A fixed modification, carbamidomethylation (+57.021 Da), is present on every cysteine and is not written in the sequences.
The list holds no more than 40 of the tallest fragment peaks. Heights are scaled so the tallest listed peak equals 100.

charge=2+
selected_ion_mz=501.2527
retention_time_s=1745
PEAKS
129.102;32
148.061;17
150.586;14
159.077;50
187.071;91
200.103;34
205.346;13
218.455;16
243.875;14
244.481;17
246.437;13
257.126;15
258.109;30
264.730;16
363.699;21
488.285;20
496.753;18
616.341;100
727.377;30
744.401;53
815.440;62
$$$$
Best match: DAAQQERAL 0.99
Error: -2.9 ppm
Bond coverage: 4 of 8
Protein match: Dynactin subunit 1 (LOC113492373, A0A7E5VBP3)
Taxon: Trichoplusia ni
Neutral mass: 1000.491 Da
Stretches of unproven order: D1-A2, E6-L9
Ion assignments:
488.285	y4
616.341	y5
744.401	y6
815.440	y7
187.071	b2
258.109	b3
727.377	y6-NH3
363.699	y6-H2O 2+
159.077	a2
200.103	internal AQ
257.126	internal QQ

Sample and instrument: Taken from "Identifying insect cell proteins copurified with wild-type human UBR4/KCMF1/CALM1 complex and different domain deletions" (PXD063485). The biological material was derived from Trichoplusia ni. Proteins were digested with Asp-N. Setup: Orbitrap Exploris 480, HCD.